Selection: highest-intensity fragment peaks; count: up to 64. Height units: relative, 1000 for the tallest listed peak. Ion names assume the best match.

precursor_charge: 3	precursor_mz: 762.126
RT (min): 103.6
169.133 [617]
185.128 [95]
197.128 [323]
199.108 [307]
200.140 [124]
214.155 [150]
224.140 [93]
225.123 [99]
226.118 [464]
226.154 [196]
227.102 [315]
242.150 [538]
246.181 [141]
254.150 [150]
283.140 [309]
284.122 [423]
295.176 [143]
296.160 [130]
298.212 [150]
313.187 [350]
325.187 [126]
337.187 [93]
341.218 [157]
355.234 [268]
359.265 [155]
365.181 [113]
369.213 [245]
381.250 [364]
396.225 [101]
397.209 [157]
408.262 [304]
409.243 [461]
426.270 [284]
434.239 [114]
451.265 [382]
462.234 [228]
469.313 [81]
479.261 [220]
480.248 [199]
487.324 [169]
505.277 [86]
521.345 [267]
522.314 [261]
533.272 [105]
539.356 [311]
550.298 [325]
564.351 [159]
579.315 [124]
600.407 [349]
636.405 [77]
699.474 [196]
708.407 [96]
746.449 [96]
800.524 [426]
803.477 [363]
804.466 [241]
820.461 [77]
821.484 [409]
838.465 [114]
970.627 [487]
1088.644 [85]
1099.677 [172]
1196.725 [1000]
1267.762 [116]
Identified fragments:
169.133	int PV-CO
185.128	int LA
197.128	int PV
199.108	int PE-CO
214.155	a2
224.140	b2-H2O
225.123	b2-NH3
226.118	int PQ
227.102	int PE
242.150	b2
246.181	y2
254.150	int GPV
283.140	int PQG
284.122	int PEG
295.176	b3-H2O
296.160	b3-NH3
298.212	int LAI
313.187	b3
325.187	int GPVA
341.218	int VLQ
355.234	int LQL
359.265	y3
396.225	int LPQG
397.209	int VAPE
408.262	b4-H2O
409.243	b4-NH3
426.270	b4
469.313	y4-H2O
479.261	int PQGPV
487.324	y4
521.345	b5-H2O
539.356	b5
550.298	int PQGPVA
600.407	y5
636.405	b6
699.474	y6
746.449	b7-H2O
800.524	y7
803.477	b8-H2O
804.466	b8-NH3
821.484	b8
970.627	y9
1088.644	b11
1099.677	y10
1196.725	y11
1267.762	y12
Proposed peptide: QLAILPQGPVAPEGLTVLQLVK
Assignment confidence: very high
Other candidates: none
Modifications: none; Elemental formula: C106H182N26O29; Theoretical neutral mass: 2283.3566 Da; Intensity explained: 80%; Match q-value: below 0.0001; Source protein: Putative siderophore transport system ATP-binding protein YusV (BG04_2002, A0A0B6ALC5); Protein positions: 78-99; Taxon: Priestia megaterium; Neutral mass: 2283.356 Da; Residues whose order the peaks leave open: Q1-L2, Q7-G8, P9-V10, G14-L15, V21-K22

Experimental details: Sample from Priestia megaterium NBRC 15308 = ATCC 14581. Experimental condition: strain: NBRC 15308 (ATCC 14581). Cleavage enzyme: trypsin. Acquisition was done on Q Exactive.